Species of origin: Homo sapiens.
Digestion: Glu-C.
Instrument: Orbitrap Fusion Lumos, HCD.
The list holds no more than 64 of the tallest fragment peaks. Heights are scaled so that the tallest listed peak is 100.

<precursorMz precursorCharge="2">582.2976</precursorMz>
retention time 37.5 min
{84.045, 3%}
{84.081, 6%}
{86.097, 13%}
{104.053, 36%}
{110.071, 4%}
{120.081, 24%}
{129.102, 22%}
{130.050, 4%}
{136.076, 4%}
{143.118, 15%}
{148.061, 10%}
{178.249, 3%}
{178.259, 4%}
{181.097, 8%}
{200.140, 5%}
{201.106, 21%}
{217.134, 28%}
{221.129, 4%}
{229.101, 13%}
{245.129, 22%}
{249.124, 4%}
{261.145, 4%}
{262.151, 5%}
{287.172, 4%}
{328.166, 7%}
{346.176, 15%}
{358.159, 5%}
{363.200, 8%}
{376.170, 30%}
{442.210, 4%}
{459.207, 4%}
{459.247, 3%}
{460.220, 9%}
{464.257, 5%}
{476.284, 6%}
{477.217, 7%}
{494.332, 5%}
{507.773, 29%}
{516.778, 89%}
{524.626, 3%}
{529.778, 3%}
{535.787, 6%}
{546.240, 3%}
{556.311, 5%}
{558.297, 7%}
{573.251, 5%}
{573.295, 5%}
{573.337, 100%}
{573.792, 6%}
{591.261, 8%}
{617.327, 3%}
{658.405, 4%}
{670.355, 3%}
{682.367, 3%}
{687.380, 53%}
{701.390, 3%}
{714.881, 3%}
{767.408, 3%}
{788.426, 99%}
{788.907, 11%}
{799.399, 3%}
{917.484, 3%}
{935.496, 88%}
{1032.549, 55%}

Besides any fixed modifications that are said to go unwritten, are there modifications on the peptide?
No modification to report.

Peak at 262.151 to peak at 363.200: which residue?
The separation is 101.049, consistent with threonine (T) at residue mass 101.048.

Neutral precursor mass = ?
By the relation M = (m/z − 1.00728) × 2, M is 1162.581 Da.

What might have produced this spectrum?
  MPFTNPLTRS, 99%

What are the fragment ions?
86.097	L/I immonium
104.053	M immonium
120.081	F immonium
201.106	a2
217.134	int. PF-CO
221.129	int. FT-CO
229.101	b2
245.129	int. PF
249.124	int. FT
262.151	y2
287.172	y5²⁺
346.176	y3-NH3
358.159	b3-H2O
363.200	y3
376.170	b3
459.207	b4-H2O
459.247	y8-H2O²⁺
460.220	int. PFTN
476.284	y4
477.217	b4
507.773	y9-H2O²⁺
516.778	y9²⁺
529.778	b9²⁺
556.311	y5-NH3
573.251	b5-H2O
573.295	prec-H2O²⁺
573.337	y5
573.792	prec-H2O²⁺+i
591.261	b5
670.355	y6-NH3
687.380	y6
788.426	y7
917.484	y8-H2O
935.496	y8
1032.549	y9

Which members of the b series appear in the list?
b2, b3, b4, b5 and b9.